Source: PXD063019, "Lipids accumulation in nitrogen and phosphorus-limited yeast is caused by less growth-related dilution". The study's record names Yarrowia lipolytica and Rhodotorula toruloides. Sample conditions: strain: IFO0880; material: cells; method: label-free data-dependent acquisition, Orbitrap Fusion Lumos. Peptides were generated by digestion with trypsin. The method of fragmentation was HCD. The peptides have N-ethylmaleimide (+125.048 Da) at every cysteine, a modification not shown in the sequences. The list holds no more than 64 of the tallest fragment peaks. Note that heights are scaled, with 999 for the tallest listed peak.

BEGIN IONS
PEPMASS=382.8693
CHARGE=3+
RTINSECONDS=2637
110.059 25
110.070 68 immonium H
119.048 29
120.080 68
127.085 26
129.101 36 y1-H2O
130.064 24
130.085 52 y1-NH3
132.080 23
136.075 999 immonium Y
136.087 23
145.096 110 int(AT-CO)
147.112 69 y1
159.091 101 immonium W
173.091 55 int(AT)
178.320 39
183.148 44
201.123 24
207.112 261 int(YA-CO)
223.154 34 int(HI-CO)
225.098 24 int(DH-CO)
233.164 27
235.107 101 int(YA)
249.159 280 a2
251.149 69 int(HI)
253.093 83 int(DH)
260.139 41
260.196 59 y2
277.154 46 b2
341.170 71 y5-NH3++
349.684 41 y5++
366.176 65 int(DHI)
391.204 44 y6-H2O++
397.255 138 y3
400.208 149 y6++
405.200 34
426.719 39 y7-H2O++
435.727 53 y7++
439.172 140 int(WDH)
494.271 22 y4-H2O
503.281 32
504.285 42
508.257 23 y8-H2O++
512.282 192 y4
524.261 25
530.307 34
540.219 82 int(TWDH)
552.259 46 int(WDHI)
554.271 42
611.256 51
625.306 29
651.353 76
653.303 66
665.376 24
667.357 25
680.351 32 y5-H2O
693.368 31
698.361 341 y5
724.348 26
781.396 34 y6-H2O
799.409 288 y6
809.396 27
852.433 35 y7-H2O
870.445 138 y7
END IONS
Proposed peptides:
1. LYATWDHIK (confidence 99%)
PTMs: none
Mass error: -0.8 ppm
Cleavages seen: 7 of 8
Measured neutral mass: 1145.586 Da